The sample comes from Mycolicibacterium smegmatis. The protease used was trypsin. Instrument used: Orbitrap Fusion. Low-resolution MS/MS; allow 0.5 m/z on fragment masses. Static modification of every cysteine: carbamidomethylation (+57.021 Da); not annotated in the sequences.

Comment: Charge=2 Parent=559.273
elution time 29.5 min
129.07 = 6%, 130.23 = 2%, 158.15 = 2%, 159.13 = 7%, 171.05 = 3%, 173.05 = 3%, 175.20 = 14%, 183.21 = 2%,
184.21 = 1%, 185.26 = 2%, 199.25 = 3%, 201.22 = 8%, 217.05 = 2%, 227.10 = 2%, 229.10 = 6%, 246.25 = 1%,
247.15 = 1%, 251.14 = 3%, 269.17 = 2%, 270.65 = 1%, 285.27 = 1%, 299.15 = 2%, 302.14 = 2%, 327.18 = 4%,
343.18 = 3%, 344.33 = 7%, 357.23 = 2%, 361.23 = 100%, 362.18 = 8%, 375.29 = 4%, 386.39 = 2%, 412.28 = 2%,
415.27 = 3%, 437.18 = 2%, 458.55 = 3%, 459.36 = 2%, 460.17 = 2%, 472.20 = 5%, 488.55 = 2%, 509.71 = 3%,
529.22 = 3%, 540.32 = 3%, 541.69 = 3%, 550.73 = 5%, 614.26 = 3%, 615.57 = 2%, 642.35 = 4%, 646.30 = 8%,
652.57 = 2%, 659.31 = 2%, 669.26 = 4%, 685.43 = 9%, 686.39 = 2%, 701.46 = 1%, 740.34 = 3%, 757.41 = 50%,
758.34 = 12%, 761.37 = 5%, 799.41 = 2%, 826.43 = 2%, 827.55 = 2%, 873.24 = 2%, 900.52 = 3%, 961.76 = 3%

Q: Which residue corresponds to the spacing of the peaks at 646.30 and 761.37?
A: It works out to 115.07, which fits aspartate (D) (residue mass 115.03).

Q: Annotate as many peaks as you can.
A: y1 +R 175.20; y2 +W 361.23; y5 +GID 646.30; y6 +D 761.37; b2 +AE 201.22; b3 +R 357.23; b4 +D 472.20; b5 +G 529.22; b6 +I 642.35; b7 +D 757.41; y1-NH3 158.15; y2-H2O 343.18; y7-NH3 900.52; b7-NH3 740.34; a2 173.05; imm. W 159.13; y2 isotope 362.18; b7 isotope 758.34

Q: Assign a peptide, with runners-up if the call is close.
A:
1. AERDGIDWR (prob. 99%)

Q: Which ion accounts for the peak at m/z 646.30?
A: The ion observed at m/z 646.30 is y5. It represents the last 5 residues (GIDWR), charge 1+.

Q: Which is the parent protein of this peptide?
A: L-cysteine:1D-myo-inositol 2-amino-2-deoxy-alpha-D-glucopyranoside ligase (mshC, A0QZY0), residues 93 to 101.

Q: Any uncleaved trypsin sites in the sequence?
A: Yes, 1: after R3.

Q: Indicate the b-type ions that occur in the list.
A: b2, b3, b4, b5, b6 and b7.